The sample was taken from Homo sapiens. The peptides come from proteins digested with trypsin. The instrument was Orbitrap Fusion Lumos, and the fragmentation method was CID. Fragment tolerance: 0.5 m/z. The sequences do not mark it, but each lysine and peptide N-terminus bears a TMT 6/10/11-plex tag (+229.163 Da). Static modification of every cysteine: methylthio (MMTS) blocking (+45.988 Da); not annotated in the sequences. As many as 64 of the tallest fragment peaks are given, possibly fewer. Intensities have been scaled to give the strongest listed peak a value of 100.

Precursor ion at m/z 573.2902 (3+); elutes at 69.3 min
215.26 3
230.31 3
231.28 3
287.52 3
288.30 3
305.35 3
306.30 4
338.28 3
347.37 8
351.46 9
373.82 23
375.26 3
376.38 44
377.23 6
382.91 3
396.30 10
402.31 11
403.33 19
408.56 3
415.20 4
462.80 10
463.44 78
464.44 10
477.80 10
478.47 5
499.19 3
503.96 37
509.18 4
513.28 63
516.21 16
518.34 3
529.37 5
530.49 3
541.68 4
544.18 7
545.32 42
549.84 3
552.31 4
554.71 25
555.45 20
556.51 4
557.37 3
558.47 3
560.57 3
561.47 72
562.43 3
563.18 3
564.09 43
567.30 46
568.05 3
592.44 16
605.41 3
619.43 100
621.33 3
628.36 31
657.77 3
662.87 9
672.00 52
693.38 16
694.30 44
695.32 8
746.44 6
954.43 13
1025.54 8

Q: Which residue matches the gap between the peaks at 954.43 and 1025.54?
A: The peaks are 71.11 apart, matching alanine (A) with residue mass 71.04.

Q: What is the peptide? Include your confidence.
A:
1. DCSLPYATESK, 99%

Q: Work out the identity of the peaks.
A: 376.38 y1; 463.44 y2; 592.44 y3; 693.38 y4; 347.37 y4 2+; 382.91 y5 2+; 694.30 b4; 396.30 b5 2+; 954.43 b6; 477.80 b6 2+; 1025.54 b7; 564.09 b8 2+; 628.36 b9 2+; 672.00 b10 2+; 373.82 y5-H2O 2+; 563.18 b3-H2O; 554.71 b8-H2O 2+; 619.43 b9-H2O 2+; 662.87 b10-H2O 2+; 513.28 b7 2+ or y7 2+; 567.30 parent-H2O 3+; 377.23 y1 M+1; 695.32 b4 M+1

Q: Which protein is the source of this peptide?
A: Fibulin-1 (FBLN1, P23142), residues 49 to 59.